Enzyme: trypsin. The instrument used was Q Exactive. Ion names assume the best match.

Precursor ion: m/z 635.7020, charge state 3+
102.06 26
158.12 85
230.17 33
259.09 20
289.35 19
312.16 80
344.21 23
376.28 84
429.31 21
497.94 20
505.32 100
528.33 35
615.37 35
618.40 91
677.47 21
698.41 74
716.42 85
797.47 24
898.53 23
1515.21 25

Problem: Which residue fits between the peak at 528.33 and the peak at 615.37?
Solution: Peak-to-peak difference 87.04; matches serine (S), residue mass 87.03.

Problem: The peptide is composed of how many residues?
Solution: Residues: 13.

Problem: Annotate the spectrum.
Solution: 505.32: y2, 618.40: y3, 716.42: b5, 376.28: y1, 698.41: b5-H2O, 528.33: b3, 615.37: b4, 230.17: cleaved tag, 102.06: imm. E, 797.47: b6-H2O, 898.53: b7-H2O, 344.21: b1, 429.31: a2, 259.09: internal EE

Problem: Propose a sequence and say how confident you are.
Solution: (+229.16)-NLASTVTEELLEK(+229.16)
Match probability: 0.99
Other possibilities: none close

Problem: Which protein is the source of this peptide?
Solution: Synaptotagmin binding, cytoplasmic RNA interacting protein, like isoform X1 (syncripl, A0AC58HM69), residues 345 to 357.

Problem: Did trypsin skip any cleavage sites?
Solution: It has none.